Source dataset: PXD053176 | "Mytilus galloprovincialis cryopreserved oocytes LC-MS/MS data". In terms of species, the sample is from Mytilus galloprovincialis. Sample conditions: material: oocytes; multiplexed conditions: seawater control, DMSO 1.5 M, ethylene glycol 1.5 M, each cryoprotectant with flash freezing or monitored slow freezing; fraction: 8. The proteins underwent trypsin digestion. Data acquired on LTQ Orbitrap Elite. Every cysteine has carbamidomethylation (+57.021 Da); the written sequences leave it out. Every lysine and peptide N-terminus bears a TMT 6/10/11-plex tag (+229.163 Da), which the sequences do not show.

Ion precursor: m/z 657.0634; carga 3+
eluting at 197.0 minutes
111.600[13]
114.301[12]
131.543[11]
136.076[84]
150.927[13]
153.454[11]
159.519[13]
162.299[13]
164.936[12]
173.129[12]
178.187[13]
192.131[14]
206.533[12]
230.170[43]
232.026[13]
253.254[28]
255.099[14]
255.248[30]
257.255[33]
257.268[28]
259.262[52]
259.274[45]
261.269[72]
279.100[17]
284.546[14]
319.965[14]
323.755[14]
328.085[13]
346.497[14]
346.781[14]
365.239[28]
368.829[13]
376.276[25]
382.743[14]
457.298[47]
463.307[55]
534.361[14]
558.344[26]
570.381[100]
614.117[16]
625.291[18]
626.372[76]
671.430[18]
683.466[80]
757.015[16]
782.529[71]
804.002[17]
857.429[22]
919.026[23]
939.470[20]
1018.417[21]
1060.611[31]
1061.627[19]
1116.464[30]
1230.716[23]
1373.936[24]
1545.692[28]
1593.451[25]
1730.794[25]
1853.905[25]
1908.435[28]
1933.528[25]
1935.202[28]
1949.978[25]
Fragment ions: 376.28: y1+ +K, 463.31: y2+ +S, 626.37: y3+ +Y, 457.30: b2+ +LN, 570.38: b3+ +L, 683.47: b4+ +I, 782.53: b5+ +V, 1060.61: b7+ +YD, 1230.72: b9+ +LG, 136.08: Imm-Y, 230.17: tag ion
Leading candidate: LNLIVYDLGLYSK 99%
Modifications: only the fixed ones
Monoisotopic mass: 1968.1701 Da
Matched intensity: 36%
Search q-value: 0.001
From protein: Uncharacterized protein (MGAL_10B011292, A0A8B6C4V1)
Location: 179-191
Protein's organism: Mytilus galloprovincialis
Observed mass: 1968.168 Da